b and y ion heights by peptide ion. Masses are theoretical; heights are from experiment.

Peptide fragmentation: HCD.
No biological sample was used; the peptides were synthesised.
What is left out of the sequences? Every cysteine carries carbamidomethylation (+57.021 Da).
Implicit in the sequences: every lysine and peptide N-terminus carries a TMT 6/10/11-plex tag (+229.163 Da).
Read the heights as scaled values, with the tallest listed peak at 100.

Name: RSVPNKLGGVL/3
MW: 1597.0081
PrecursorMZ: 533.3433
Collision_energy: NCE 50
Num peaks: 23
132.102 74 y1
193.639 100 b1 2+
231.170 42 y2
237.155 96 b2 2+
286.690 18 b3 2+
335.216 28 b4 2+
386.271 58 b1
392.237 70 b5 2+
473.303 40 b2
563.363 6 y9 2+
570.866 52 b6 2+
572.372 32 b3
606.879 4 y10 2+
627.408 10 b7 2+
655.919 34 b8 2+
669.424 6 b4
684.430 16 b9 2+
783.467 74 b5
815.555 4 y6
929.598 2 y7
1026.651 6 y8
1125.719 2 y9
1212.751 2 y10

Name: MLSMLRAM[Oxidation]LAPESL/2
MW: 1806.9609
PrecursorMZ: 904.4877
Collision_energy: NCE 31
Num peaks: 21
219.134 10 y2
361.211 46 b1
445.229 100 y4
474.295 34 b2
516.266 20 y5
516.798 4 b7 2+
561.327 7 b3
590.316 11 b8 2+
646.858 13 b9 2+
682.377 50 b10 2+
692.367 12 b4
795.424 62 b12 2+
805.451 20 b5
838.940 37 b13 2+
961.552 9 b6
1003.524 6 y9
1292.709 7 b9
1334.681 10 y12
1363.746 33 b10
1447.765 12 y13
1589.842 12 b12

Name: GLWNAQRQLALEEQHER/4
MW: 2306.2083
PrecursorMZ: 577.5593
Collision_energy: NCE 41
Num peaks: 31
175.119 52 y1
221.114 14 y3 2+
287.192 18 b1
304.162 36 y2
349.664 2 y5 2+
400.276 54 b2
441.220 53 y3
470.248 3 y11 3+
470.728 2 y7 2+
528.301 57 b7 2+
569.279 32 y4
586.355 21 b3
592.330 95 b8 2+
648.872 91 b9 2+
684.391 100 b10 2+
698.322 36 y5
700.398 19 b4
704.868 2 y11 2+
740.933 24 b11 2+
771.435 9 b5
804.416 3 y13 2+
805.454 21 b12 2+
827.364 27 y6
861.438 4 y14 2+
869.976 5 b13 2+
899.494 3 b6
934.005 2 b14 2+
940.448 11 y7
954.477 2 y15 2+
1011.485 5 y8
1183.653 2 b8

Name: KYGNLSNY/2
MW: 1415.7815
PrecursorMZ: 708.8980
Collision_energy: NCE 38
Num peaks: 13
182.081 7 y1
296.124 9 y2
383.156 3 y3
461.282 100 b4 2+
517.824 55 b5 2+
561.340 61 b6 2+
587.428 18 b1
618.361 44 b7 2+
750.491 5 b2
807.513 5 b3
921.556 23 b4
1034.640 7 b5
1121.672 4 b6

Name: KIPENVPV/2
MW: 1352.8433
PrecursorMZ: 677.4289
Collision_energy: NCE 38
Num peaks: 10
215.139 50 y2
314.207 1 y3
463.807 26 b4 2+
520.829 100 b5 2+
570.363 16 b6 2+
587.428 16 b1
700.512 11 b2
926.608 2 b4
1040.651 12 b5
1139.719 3 b6

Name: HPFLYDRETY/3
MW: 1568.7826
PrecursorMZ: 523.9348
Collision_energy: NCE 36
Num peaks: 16
182.081 5 y1
184.118 4 b1 2+
232.645 5 b2 2+
306.179 9 b3 2+
362.721 2 b4 2+
367.229 100 b1
464.282 5 b2
568.273 17 y4
579.817 1 b7 2+
611.350 16 b3
683.299 28 y5
724.434 4 b4
846.363 66 y6
959.447 58 y7
1106.515 24 y8
1203.568 4 y9

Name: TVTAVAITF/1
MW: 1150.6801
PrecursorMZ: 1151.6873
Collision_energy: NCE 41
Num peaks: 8
166.086 1 y1
267.134 2 y2
331.218 63 b1
430.286 47 b2
531.334 98 b3
602.371 100 b4
701.440 46 b5
772.477 18 b6

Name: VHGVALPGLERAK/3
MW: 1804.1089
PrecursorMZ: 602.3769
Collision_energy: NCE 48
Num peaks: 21
233.652 86 b2 2+
262.163 53 b3 2+
302.211 4 y3 2+
311.697 14 b4 2+
329.239 88 b1
347.216 9 b5 2+
376.276 53 y1
447.313 45 y2
466.298 35 b2
500.311 7 y7 2+
523.319 100 b3
603.414 10 y3
622.387 41 b4
693.424 27 b5
715.427 9 b12 2+
806.509 5 b6
902.562 5 y6
999.615 31 y7
1112.699 3 y8
1183.736 11 y9
1339.826 6 y11